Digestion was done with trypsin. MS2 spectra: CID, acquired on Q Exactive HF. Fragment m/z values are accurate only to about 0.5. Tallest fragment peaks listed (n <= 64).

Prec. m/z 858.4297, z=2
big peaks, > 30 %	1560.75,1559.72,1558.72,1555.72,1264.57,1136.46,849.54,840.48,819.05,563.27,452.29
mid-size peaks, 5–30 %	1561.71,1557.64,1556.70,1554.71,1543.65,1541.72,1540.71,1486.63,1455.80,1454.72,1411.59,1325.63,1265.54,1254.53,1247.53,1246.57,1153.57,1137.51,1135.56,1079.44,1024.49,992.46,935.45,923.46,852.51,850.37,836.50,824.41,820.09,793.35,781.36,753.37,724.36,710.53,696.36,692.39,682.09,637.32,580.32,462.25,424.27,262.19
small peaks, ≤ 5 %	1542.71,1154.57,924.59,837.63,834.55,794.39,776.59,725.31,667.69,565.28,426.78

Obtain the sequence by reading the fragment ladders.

The precursor ion at m/z 858.4297 carries charge 2+, so its neutral mass is 1714.845 Da.

Stepping through the y ions from the C-terminus, beginning from water plus a proton (19.018):
y2 262.19: +243.17 = a gap consistent with D + Q, or E + N, or G + W, or R + S
y4 462.25: +200.06 = a gap consistent with A + E, or L/I + S, or T + V
y5 563.27: +101.02 = T
y6 692.39: +129.12 = E
y7 793.35: +100.96 = T
y9 935.45: +142.10 = a gap consistent with A + A
y10 992.46: +57.01 = G
y11 1079.44: +86.98 = S
y12 1136.46: +57.02 = G
y13 1264.57: +128.11 = Q
Subtracting the last y ion from MH+: 451.28 = F with the terminal +304.21

b series, read from the N-terminus, starting from a proton (1.007):
b1 452.29: +451.28 = F with the terminal +304.21
b2 580.32: +128.03 = Q
b3 637.32: +57.00 = G
b4 724.36: +87.04 = S
b5 781.36: +57.00 = G
b6 852.51: +71.15 = A
b7 923.46: +70.95 = A
b8 1024.49: +101.03 = T
b9 1153.57: +129.08 = E
b10 1254.53: +100.96 = T
b11 1325.63: +71.10 = A
b12 1454.72: +129.09 = E
b13 1541.72: +87.00 = S
How far from the last b ion to MH+ minus water? 156.12 = R

The matched peptide is [TMTpro]-FQGSGAATETAESR, calculated mass 1714.845 Da.

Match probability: 99%
Annotation: 262.19 y2 | 424.27 a1 | 452.29 b1 | 462.25 y4 | 563.27 y5 | 580.32 b2 | 637.32 b3 | 692.39 y6 | 696.36 a4 | 724.36 b4 | 725.31 b4 M+1 | 753.37 a5 | 781.36 b5 | 793.35 y7 | 794.39 y7 M+1 | 824.41 a6 | 834.55 b6-H2O | 849.54 parent-H2O^2 | 852.51 b6 | 923.46 b7 | 924.59 b7 M+1 | 935.45 y9 | 992.46 y10 | 1024.49 b8 | 1079.44 y11 | 1135.56 b9-H2O | 1136.46 y12 | 1137.51 y12 M+1 | 1153.57 b9 | 1154.57 b9 M+1 | 1246.57 y13-H2O | 1247.53 y13-NH3 | 1254.53 b10 | 1264.57 y13 | 1265.54 y13 M+1 | 1325.63 b11 | 1454.72 b12 | 1455.80 b12 M+1 | 1541.72 b13 | 1542.71 b13 M+1